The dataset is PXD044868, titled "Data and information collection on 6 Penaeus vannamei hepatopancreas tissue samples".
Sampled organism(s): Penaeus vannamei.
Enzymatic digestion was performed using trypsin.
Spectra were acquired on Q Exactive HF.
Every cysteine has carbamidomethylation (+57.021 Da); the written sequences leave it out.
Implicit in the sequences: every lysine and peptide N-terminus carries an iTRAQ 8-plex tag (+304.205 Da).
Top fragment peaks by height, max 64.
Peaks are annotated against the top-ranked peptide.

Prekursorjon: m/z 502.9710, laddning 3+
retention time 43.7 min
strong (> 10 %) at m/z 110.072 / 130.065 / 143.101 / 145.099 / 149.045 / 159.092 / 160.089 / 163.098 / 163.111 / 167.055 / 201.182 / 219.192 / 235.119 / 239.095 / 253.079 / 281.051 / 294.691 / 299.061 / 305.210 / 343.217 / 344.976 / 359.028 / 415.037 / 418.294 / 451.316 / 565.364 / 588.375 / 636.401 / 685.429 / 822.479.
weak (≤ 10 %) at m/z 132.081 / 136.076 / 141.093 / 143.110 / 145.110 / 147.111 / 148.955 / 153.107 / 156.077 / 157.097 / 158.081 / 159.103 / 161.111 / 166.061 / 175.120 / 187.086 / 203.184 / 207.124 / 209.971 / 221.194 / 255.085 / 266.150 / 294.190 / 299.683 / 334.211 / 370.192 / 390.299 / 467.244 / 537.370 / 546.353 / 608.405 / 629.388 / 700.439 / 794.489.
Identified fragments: 159.09 (Imm-W); 451.32 (y1); 636.40 (b3); 294.69 (y2^2); 418.29 (b1); 565.36 (b2); 343.22 (y3^2); 685.43 (y3); 588.38 (y2); 305.21 (intact tag); 235.12 (internal PH); 110.07 (Imm-H); 822.48 (b4); 390.30 (a1); 794.49 (a4); 207.12 (internal PH-CO); 608.41 (a3); 537.37 (a2)
Matches: {"IFAWPHK": 0.95}
Modified residues: only the fixed ones | Theoretical neutral mass: 1505.8968 Da | Share of listed intensity explained: 54% | Cleavages seen: 6 of 6 | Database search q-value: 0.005 | Measured neutral mass: 1505.891 Da | Order not fixed by the main ion series: none